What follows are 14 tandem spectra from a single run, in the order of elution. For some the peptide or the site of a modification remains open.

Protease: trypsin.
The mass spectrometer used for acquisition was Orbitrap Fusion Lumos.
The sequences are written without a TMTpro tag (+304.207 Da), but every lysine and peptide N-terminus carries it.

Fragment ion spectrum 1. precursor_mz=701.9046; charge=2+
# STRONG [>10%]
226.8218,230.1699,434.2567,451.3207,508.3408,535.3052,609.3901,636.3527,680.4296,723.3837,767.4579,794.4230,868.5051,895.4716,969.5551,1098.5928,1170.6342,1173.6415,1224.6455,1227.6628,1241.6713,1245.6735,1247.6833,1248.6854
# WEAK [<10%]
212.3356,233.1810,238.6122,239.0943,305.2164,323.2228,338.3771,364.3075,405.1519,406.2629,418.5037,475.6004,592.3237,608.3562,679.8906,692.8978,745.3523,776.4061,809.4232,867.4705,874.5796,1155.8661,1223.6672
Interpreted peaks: 305.2164 is tag ion, 406.2629 is a1, 434.2567 is b1, 451.3207 is y1, 508.3408 is y2, 535.3052 is b2, 608.3562 is a3, 609.3901 is y3, 636.3527 is b3, 680.4296 is y4, 692.8978 is prec-H2O^2+, 723.3837 is b4, 767.4579 is y5, 776.4061 is b5-H2O, 794.4230 is b5, 867.4705 is a6, 868.5051 is y6, 895.4716 is b6, 969.5551 is y7
Possible identities:
1) ETTSATGK - 0.99
Calculated monoisotopic mass: 1401.7961 Da
Precursor mass error: -1.0 ppm
Bonds covered: 7 of 7
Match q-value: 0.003
Precursor neutral mass: 1401.795 Da
Stretches of unproven order: none

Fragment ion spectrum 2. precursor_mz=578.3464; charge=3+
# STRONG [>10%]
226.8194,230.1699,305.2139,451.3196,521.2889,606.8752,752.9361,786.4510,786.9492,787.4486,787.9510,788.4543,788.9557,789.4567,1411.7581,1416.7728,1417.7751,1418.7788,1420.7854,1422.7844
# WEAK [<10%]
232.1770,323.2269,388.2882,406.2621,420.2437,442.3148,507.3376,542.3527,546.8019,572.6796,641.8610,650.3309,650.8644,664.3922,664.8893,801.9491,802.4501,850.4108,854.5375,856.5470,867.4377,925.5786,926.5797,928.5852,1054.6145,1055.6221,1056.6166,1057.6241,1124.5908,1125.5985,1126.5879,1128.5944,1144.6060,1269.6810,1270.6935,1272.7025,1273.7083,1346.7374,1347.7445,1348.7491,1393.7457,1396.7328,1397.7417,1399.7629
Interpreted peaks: 305.2139 is tag ion, 406.2621 is b1, 442.3148 is y2^2+, 451.3196 is y1, 521.2889 is b2, 542.3527 is y4^2+, 606.8752 is y5^2+, 641.8610 is b6^2+, 650.3309 is b3, 664.3922 is y6^2+, 664.8893 is y6^2+ isotope, 850.4108 is b5
Possible identities:
1) TDQ[Deamidated]AEKK - 0.70
Precursor neutral mass: 1732.017 Da

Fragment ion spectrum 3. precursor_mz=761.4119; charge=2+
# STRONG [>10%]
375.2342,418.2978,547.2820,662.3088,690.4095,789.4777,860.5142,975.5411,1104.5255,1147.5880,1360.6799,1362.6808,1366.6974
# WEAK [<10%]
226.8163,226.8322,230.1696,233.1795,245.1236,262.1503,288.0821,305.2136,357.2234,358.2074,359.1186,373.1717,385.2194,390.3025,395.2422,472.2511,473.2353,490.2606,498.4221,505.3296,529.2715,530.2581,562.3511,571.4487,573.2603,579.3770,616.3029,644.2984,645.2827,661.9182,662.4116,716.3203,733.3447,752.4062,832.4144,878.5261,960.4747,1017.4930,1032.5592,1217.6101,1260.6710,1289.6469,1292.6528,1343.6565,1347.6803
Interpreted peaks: 245.1236 is y2-NH3, 262.1503 is y2, 288.0821 is int(N[Deamidated]GD), 305.2136 is tag ion, 357.2234 is y3-H2O, 358.2074 is y3-NH3, 359.1186 is int(AN[Deamidated]GD), 373.1717 is int(GDIS), 375.2342 is y3, 390.3025 is a1, 418.2978 is b1, 472.2511 is y4-H2O, 473.2353 is y4-NH3, 490.2606 is y4, 505.3296 is b2, 529.2715 is y5-H2O, 530.2581 is y5-NH3, 547.2820 is y5, 562.3511 is b3, 644.2984 is y6-H2O, 645.2827 is y6-NH3, 662.3088 is y6, 662.4116 is a4, 690.4095 is b4, 716.3203 is y7-NH3, 733.3447 is y7, 752.4062 is prec-H2O^2+, 789.4777 is b5, 832.4144 is y8, 860.5142 is b6, 960.4747 is y9, 975.5411 is b7, 1017.4930 is y10, 1032.5592 is b8, 1104.5255 is y11, 1147.5880 is b9, 1260.6710 is b10
Possible identities:
1) LSGQVAN[Deamidated]GDISR - 0.99
Calculated monoisotopic mass: 1520.8119 Da
Precursor mass error: -1.8 ppm
Bonds covered: 10 of 11
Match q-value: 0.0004
Precursor neutral mass: 1520.809 Da
Stretches of unproven order: S11-R12

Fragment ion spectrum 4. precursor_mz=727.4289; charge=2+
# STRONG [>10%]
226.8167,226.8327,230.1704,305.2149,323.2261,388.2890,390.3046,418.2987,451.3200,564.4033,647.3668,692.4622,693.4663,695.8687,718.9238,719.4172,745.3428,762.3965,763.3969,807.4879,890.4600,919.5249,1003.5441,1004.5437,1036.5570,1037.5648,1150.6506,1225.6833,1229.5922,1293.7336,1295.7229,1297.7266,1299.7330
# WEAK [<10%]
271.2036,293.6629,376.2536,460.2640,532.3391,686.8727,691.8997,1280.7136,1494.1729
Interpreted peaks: 305.2149 is tag ion, 390.3046 is a1, 418.2987 is b1, 451.3200 is y1, 532.3391 is b2, 564.4033 is y2, 647.3668 is b3, 692.4622 is y3, 718.9238 is prec-NH3^2+, 762.3965 is b4, 807.4879 is y4, 890.4600 is b5, 1003.5441 is b6, 1036.5570 is y6
Possible identities:
1) INN[Deamidated]DQIK - 0.99
Calculated monoisotopic mass: 1452.8433 Da
Precursor mass error: -0.1 ppm
Bonds covered: 6 of 6
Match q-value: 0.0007
Precursor neutral mass: 1452.843 Da
Stretches of unproven order: none

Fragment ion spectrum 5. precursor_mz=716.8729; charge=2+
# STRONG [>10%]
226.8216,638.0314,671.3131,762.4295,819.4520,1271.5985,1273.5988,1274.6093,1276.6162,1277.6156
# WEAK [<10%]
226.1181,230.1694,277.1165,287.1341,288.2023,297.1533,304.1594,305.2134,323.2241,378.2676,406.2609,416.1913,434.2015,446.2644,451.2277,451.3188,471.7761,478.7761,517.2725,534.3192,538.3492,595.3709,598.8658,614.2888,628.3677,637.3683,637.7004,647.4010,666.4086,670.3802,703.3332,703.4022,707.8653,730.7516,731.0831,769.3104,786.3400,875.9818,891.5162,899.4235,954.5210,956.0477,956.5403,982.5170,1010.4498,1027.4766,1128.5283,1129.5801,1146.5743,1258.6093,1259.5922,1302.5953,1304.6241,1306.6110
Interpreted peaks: 277.1165 is int(FE), 287.1341 is y2-NH3, 304.1594 is y2, 305.2134 is tag ion, 378.2676 is a1, 406.2609 is b1, 434.2015 is y3-NH3, 451.2277 is y3, 534.3192 is b2, 614.2888 is y4, 647.4010 is b3, 671.3131 is y5, 707.8653 is prec-H2O^2+, 762.4295 is b4, 769.3104 is y6-NH3, 786.3400 is y6, 819.4520 is b5, 899.4235 is y7, 954.5210 is a6, 982.5170 is b6, 1010.4498 is y8-NH3, 1027.4766 is y8, 1129.5801 is b7
Possible identities:
1) TQIN[Deamidated]GYFER - 0.99
Calculated monoisotopic mass: 1431.7319 Da
Precursor mass error: -0.4 ppm
Bonds covered: 7 of 8
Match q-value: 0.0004
Precursor neutral mass: 1431.731 Da
Stretches of unproven order: E8-R9

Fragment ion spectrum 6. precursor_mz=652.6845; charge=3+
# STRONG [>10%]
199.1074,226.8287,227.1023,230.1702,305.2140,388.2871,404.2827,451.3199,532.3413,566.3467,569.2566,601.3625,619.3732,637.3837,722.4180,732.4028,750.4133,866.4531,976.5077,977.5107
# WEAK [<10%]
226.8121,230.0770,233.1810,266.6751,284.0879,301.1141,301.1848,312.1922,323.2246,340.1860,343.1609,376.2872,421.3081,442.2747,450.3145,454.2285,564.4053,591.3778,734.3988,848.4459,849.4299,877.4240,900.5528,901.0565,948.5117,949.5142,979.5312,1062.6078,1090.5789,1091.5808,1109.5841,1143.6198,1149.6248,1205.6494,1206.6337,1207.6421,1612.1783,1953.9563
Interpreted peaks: 199.1074 is int(PE-CO), 227.1023 is int(PE), 230.0770 is int(ND), 301.1141 is int(NDA), 305.2140 is tag ion, 340.1860 is int(PEI), 343.1609 is int(IND), 376.2872 is a1, 404.2827 is b1, 451.3199 is y1, 454.2285 is int(PEIN), 532.3413 is b2, 566.3467 is y2, 569.2566 is int(PEIND), 591.3778 is a3, 601.3625 is b3-H2O, 619.3732 is b3, 637.3837 is y3, 722.4180 is a4, 732.4028 is b4-H2O, 734.3988 is y4-H2O, 750.4133 is b4, 848.4459 is y5-H2O, 849.4299 is y5-NH3, 866.4531 is y5, 948.5117 is a6, 949.5142 is a6 isotope, 976.5077 is b6, 977.5107 is b6 isotope, 979.5312 is y6, 1090.5789 is y7-H2O, 1091.5808 is y7-H2O isotope
Possible identities:
1) VQSMPEINDADK picked at isotope +1 - 0.99
Calculated monoisotopic mass: 1954.0327 Da
Bonds covered: 9 of 11
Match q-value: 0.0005
Precursor neutral mass: 1955.032 Da (M+1 peak)
Stretches of unproven order: P5-E6, N8-D9

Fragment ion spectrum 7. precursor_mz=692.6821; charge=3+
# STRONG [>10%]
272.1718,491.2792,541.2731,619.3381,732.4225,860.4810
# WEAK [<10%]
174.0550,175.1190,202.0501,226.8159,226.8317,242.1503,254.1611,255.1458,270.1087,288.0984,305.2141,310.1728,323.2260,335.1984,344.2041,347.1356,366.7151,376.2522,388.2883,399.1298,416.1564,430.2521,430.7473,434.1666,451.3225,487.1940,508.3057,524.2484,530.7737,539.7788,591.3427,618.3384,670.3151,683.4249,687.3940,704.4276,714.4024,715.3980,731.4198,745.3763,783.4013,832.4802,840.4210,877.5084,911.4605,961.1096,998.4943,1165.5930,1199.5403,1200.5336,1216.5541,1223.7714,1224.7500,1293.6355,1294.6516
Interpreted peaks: 175.1190 is y1, 242.1503 is int(QI), 254.1611 is y2-H2O, 255.1458 is y2-NH3, 270.1087 is int(PGD), 272.1718 is y2, 305.2141 is tag ion, 347.1356 is int(QW[Dioxidation]), 376.2522 is b1, 416.1564 is int(QW[Dioxidation]S-H2O), 434.1666 is int(QW[Dioxidation]S), 491.2792 is b2, 524.2484 is y5-NH3, 541.2731 is y5, 591.3427 is a3, 619.3381 is b3, 670.3151 is y6, 704.4276 is a4, 715.3980 is b4-NH3, 732.4225 is b4, 783.4013 is y7, 832.4802 is a5, 840.4210 is y8, 860.4810 is b5, 911.4605 is y9, 998.4943 is y10, 1165.5930 is b7, 1199.5403 is y11-NH3, 1200.5336 is y11-NH3 isotope, 1216.5541 is y11, 1293.6355 is b9
Possible identities:
1) ADQIQW[Dioxidation]SAGIEPGDPR - 0.90
Calculated monoisotopic mass: 2075.0244 Da
Precursor mass error: +0.0 ppm
Bonds covered: 13 of 15
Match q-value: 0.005
Precursor neutral mass: 2075.024 Da
Stretches of unproven order: P12-D14

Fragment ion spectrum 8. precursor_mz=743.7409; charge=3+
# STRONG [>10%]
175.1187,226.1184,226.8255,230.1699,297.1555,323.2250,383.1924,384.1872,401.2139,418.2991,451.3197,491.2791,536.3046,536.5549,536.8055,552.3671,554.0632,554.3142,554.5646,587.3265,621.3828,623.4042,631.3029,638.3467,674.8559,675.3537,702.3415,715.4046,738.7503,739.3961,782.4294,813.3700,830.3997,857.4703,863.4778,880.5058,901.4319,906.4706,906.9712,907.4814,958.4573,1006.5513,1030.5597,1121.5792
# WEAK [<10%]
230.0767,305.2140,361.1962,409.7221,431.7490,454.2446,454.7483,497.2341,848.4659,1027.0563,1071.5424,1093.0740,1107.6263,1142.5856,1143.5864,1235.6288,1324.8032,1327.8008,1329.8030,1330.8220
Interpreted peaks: 305.2140 is tag ion, 383.1924 is int(PAVD), 431.7490 is y5-H2O^2+, 451.3197 is y1, 491.2791 is b2, 497.2341 is int(PAVDN), 552.3671 is y2, 554.3142 is y7^2+, 623.4042 is y3, 638.3467 is b3, 739.3961 is b4, 863.4778 is y5-NH3, 880.5058 is y5, 907.4814 is b6, 1006.5513 is b7, 1107.6263 is y7, 1121.5792 is b8, 1235.6288 is b9
Possible identities:
1) GEFTPAVDNLQEATK picked at isotope +1 - 0.99
Calculated monoisotopic mass: 2227.1982 Da
Bonds covered: 11 of 14
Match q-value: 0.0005
Precursor neutral mass: 2228.201 Da (M+1 peak)
Stretches of unproven order: G1-E2, P5-A6, Q11-E12

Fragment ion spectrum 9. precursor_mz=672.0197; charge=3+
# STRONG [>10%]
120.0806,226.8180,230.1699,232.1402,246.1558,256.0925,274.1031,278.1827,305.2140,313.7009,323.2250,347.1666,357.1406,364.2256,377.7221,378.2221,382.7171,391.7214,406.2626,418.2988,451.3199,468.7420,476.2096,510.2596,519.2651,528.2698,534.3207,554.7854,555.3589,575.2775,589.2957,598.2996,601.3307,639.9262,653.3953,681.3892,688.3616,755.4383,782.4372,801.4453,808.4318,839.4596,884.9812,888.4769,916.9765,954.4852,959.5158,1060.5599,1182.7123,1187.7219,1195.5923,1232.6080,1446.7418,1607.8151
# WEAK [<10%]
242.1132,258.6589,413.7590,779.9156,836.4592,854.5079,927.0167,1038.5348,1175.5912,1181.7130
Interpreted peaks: 120.0806 is immonium F, 232.1402 is y2, 256.0925 is int(TGD-H2O), 274.1031 is int(TGD), 305.2140 is tag ion, 347.1666 is y3, 406.2626 is b1, 476.2096 is y4, 534.3207 is b2, 575.2775 is y5, 653.3953 is a3, 681.3892 is b3, 688.3616 is y6, 782.4372 is b4, 801.4453 is y7, 839.4596 is b5, 888.4769 is y8, 954.4852 is b6, 959.5158 is y9, 1060.5599 is y10, 1175.5912 is y11, 1195.5923 is b9-H2O, 1232.6080 is y12
Possible identities:
1) TQFTGDTASLLVEN[Deamidated]GR - 0.99
Calculated monoisotopic mass: 2013.0339 Da
Precursor mass error: +1.7 ppm
Bonds covered: 14 of 15
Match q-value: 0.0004
Precursor neutral mass: 2013.037 Da
Stretches of unproven order: G15-R16

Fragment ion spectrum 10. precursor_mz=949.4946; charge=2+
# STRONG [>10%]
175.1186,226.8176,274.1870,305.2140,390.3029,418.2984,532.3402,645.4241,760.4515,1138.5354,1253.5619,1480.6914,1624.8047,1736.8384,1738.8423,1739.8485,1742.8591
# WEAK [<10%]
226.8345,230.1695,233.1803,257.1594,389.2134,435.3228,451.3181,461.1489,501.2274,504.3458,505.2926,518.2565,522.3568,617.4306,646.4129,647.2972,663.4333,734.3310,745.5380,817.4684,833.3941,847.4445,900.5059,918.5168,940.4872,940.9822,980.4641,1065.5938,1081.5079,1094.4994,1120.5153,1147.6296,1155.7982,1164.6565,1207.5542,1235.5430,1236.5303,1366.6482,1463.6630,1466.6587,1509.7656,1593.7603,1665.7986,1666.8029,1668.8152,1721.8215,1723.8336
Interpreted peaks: 175.1186 is y1, 257.1594 is y2-NH3, 274.1870 is y2, 305.2140 is tag ion, 389.2134 is y3, 390.3029 is a1, 418.2984 is b1, 501.2274 is y4-NH3, 504.3458 is a2, 518.2565 is y4, 532.3402 is b2, 617.4306 is a3, 645.4241 is b3, 647.2972 is y5, 760.4515 is b4, 817.4684 is b5, 940.4872 is prec-H2O^2+, 940.9822 is prec-NH3^2+, 1081.5079 is y9, 1120.5153 is y10-H2O, 1138.5354 is y10, 1235.5430 is y11-H2O, 1236.5303 is y11-NH3, 1253.5619 is y11, 1366.6482 is y12, 1463.6630 is y13-NH3, 1480.6914 is y13, 1509.7656 is b11, 1624.8047 is b12
Possible identities:
1) INLN[Deamidated]GSFVTEEDVR - 0.99
Calculated monoisotopic mass: 1896.9754 Da
Precursor mass error: -0.4 ppm
Bonds covered: 10 of 13
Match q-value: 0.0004
Precursor neutral mass: 1896.975 Da
Stretches of unproven order: S6-T9

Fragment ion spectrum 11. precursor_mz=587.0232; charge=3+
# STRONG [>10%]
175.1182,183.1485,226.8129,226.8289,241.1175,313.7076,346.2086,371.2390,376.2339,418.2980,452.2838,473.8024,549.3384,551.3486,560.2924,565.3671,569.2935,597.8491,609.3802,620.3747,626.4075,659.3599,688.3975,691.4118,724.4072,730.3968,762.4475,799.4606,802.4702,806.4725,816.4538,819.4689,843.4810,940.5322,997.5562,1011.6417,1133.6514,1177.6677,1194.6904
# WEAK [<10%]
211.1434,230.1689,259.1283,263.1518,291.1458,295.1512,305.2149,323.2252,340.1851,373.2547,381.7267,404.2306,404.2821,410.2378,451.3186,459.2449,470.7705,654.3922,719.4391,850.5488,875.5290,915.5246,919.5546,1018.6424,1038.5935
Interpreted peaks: 175.1182 is y1, 305.2149 is tag ion, 313.7076 is y5^2+, 371.2390 is y3, 452.2838 is b1, 565.3671 is b2, 569.2935 is int(PGSLVD), 597.8491 is y11^2+, 609.3802 is y5-NH3, 626.4075 is y5, 654.3922 is y12^2+, 719.4391 is b4, 724.4072 is y6-NH3, 806.4725 is b5, 919.5546 is b6, 1133.6514 is b8, 1177.6677 is y11-NH3, 1194.6904 is y11
Possible identities:
1) FLPGSLVDVRPVR - 0.99
Calculated monoisotopic mass: 1758.0477 Da
Precursor mass error: +0.1 ppm
Bonds covered: 8 of 12
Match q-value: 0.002
Precursor neutral mass: 1758.048 Da
Termini: one end was not made by the enzyme
Stretches of unproven order: P3-G4, V7-D8, V9-R10, P11-V12

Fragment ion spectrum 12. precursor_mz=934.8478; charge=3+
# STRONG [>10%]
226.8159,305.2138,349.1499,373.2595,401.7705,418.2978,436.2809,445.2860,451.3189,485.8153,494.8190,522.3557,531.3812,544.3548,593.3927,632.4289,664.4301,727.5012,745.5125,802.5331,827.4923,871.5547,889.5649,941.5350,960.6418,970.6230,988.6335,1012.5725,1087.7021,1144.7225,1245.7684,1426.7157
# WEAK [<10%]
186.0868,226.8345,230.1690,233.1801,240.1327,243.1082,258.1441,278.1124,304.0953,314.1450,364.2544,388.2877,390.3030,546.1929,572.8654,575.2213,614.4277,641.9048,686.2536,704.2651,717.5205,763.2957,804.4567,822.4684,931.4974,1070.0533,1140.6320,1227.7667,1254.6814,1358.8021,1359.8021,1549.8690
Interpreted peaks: 186.0868 is int(GQ), 240.1327 is int(IGS-H2O), 243.1082 is int(GGQ), 258.1441 is int(IGS), 278.1124 is int(NY), 304.0953 is int(MGN[Deamidated]), 305.2138 is tag ion, 314.1450 is int(QAN), 349.1499 is int(ANY), 390.3030 is a1, 418.2978 is b1, 451.3189 is y1, 522.3557 is y2, 531.3812 is b2, 593.3927 is y3, 632.4289 is b3, 664.4301 is y4, 717.5205 is a4, 727.5012 is b4-H2O, 745.5125 is b4, 802.5331 is b5, 827.4923 is y5, 871.5547 is b6-H2O, 889.5649 is b6, 941.5350 is y6, 960.6418 is a7, 970.6230 is b7-H2O, 988.6335 is b7, 1012.5725 is y7, 1087.7021 is b8, 1140.6320 is y8, 1144.7225 is b9, 1227.7667 is b10-H2O, 1245.7684 is b10, 1254.6814 is y10, 1358.8021 is b11-H2O, 1359.8021 is b11-H2O isotope, 1426.7157 is y12
Possible identities:
1) IITIGSVVGTMGN[Deamidated]GGQANYAAAK - 0.95
Calculated monoisotopic mass: 2801.5243 Da
Precursor mass error: -1.0 ppm
Bonds covered: 20 of 22
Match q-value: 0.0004
Precursor neutral mass: 2801.522 Da
Stretches of unproven order: G12-N13

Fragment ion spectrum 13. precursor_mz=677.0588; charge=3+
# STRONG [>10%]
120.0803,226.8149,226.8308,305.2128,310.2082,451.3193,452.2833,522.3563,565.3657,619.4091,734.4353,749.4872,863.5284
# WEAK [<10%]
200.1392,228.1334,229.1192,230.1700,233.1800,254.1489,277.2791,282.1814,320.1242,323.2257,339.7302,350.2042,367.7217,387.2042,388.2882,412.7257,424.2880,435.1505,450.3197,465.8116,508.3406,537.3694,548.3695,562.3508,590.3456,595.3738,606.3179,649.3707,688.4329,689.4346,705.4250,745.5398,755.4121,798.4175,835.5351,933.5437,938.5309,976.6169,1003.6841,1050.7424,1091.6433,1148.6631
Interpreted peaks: 120.0803 is immonium F, 200.1392 is int(NL-CO), 228.1334 is int(NL), 229.1192 is int(LN[Deamidated]), 305.2128 is tag ion, 310.2082 is y3^2+, 320.1242 is int(N[Deamidated]GF), 367.7217 is y4^2+, 424.2880 is a1, 435.1505 is int(N[Deamidated]GFD), 451.3193 is y1, 452.2833 is b1, 522.3563 is y2, 537.3694 is a2, 565.3657 is b2, 619.4091 is y3, 734.4353 is y4, 749.4872 is b4, 835.5351 is a5, 863.5284 is b5, 938.5309 is y6, 976.6169 is b6, 1091.6433 is b7, 1148.6631 is b8
Possible identities:
1) FLLANLN[Deamidated]GFDPAK - 0.90
Calculated monoisotopic mass: 2028.1541 Da
Precursor mass error: +0.2 ppm
Bonds covered: 11 of 12
Precursor neutral mass: 2028.155 Da
Stretches of unproven order: L3-A4

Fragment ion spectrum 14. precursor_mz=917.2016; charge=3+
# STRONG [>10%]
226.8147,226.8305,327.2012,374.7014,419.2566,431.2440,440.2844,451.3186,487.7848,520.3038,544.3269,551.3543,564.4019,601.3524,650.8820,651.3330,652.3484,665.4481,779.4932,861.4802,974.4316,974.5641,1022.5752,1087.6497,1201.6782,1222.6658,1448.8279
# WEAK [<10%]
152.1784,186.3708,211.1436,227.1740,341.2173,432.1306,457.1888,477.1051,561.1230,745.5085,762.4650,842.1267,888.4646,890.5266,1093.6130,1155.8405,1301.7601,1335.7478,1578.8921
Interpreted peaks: 211.1436 is int(PI), 227.1740 is int(IL), 327.2012 is int(INV), 341.2173 is int(LIN), 419.2566 is b1, 440.2844 is int(LINV), 451.3186 is y1, 520.3038 is b2, 551.3543 is int(PILIN), 564.4019 is y2, 665.4481 is y3, 762.4650 is y4-NH3, 779.4932 is y4, 861.4802 is b5, 890.5266 is y5-NH3, 974.5641 is b6, 1022.5752 is y6, 1087.6497 is b7, 1093.6130 is y7, 1201.6782 is b8, 1222.6658 is y8, 1335.7478 is y9, 1448.8279 is y10
Possible identities:
1) NTMPILINVLLEADQNTLK picked at isotope +1 - 0.99
Calculated monoisotopic mass: 2747.5752 Da
Bonds covered: 15 of 18
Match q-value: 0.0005
Precursor neutral mass: 2748.583 Da (M+1 peak)
Stretches of unproven order: M3-I5, D14-Q15